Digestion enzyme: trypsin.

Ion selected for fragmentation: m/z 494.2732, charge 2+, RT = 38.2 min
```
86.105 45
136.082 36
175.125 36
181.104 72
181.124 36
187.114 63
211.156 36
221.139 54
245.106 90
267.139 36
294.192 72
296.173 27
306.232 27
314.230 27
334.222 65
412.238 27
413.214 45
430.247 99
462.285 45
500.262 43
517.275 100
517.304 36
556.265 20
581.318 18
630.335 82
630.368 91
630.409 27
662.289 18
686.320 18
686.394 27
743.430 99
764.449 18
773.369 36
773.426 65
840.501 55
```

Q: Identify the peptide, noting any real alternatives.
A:
- M[Oxidation]PILSPTGR, 99%

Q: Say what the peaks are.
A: y4 = 430.247, y5 = 517.275, y6 = 630.368, y7 = 743.430, y8 = 840.501, y4-H2O = 412.238, y4-NH3 = 413.214

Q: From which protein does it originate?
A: Lipase (AA977_06590, A0A1A9HG68, Helicobacter pylori), residues 390 to 398; it is shared, with other genes numbering 44.